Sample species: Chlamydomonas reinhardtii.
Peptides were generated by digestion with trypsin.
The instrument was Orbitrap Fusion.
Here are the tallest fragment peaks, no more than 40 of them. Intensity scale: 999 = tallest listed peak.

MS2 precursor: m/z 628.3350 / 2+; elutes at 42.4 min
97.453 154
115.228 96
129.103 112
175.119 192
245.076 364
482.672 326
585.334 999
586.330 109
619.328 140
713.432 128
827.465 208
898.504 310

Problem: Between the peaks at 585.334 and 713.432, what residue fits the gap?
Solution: The interval measures 128.098 and matches lysine (K), residue mass 128.095.

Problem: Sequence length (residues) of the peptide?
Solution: 11 residues.

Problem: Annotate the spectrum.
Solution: [(175.12, "y1+"), (245.08, "b2+"), (585.33, "y5+"), (619.33, "p-H2O++"), (713.43, "y6+"), (827.47, "y7+"), (898.50, "y8+")]

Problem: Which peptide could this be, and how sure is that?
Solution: {"EDLANKPEAIR": "99%"}

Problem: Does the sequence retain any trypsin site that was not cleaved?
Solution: It has none.